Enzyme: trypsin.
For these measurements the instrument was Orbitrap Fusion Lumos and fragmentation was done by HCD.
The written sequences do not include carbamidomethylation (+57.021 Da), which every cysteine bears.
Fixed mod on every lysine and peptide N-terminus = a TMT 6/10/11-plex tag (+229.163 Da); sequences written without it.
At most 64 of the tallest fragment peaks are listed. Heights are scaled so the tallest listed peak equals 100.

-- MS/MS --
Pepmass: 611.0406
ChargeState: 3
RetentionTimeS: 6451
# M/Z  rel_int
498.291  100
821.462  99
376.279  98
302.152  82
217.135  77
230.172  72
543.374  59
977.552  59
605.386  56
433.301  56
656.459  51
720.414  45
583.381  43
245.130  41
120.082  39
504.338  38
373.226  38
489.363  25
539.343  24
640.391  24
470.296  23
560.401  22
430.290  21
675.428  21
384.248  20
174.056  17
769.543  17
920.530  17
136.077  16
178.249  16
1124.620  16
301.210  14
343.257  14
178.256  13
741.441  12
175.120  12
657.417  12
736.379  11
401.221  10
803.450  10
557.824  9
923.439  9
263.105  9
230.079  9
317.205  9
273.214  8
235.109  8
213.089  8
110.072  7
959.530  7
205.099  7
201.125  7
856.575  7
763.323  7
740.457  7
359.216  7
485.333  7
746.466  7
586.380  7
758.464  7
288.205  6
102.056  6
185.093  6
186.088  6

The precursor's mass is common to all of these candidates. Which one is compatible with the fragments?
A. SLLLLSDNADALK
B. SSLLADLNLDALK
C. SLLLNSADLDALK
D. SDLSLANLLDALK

A; SLLLLSDNADALK. b and y ions with a match: 11 for A, 5 for B, 8 for C and 5 for D.

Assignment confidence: confident, 99%
Matched peaks:
230.172	cleaved tag
317.205	b1
376.279	y1
430.290	b2
489.363	y2
543.374	b3
560.401	y3
656.459	b4
657.417	y4-H2O
675.428	y4
746.466	y5
769.543	b5
856.575	b6